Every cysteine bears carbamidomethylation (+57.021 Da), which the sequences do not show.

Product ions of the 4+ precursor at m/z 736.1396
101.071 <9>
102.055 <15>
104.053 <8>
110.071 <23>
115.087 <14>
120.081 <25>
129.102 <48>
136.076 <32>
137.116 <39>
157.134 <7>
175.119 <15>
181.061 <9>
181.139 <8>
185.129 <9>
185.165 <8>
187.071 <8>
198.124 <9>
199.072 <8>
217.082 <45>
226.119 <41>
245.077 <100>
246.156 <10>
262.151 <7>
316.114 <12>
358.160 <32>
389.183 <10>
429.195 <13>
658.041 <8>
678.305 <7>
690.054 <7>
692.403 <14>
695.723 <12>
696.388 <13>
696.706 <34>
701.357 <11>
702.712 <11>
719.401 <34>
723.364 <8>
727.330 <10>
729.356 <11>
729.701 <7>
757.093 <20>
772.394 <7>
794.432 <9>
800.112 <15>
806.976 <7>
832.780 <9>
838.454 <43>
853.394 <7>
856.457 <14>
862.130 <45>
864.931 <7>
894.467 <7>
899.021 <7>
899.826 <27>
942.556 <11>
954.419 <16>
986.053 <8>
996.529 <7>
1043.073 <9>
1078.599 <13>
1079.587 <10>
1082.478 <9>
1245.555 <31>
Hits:
1) DELADEIANSSGKGALALEEKRRLEAR	0.99
Chemical formula: C122H209N39O45; Precursor error: +1.0 ppm; Share of listed intensity explained: 47%; Measured neutral mass: 2940.529 Da; Order not shown by the fragments: D1-E2, G12-L24
Fragment ions: 102.055 E immonium, 157.134 internal LA-CO, 175.119 y1, 185.129 internal LA, 187.071 internal AD, 217.082 a2, 245.077 b2, 246.156 y2, 316.114 internal ADE, 358.160 b3, 429.195 b4, 695.723 y19+++, 719.401 y20+++, 757.093 y21+++, 800.112 y22+++, 838.454 y23+++, 856.457 b24+++, 862.130 y24+++, 899.021 y16++, 899.826 y25+++, 986.053 y18++, 1043.073 y19++, 1078.599 y20++

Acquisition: Derived from Homo sapiens. Recorded for this sample: material: cell lysate; method: SILAC, Q Exactive; silac pair: MCF-10A vs MCF-7. Peptides were generated by digestion with trypsin. The peptide ions were fragmented by HCD.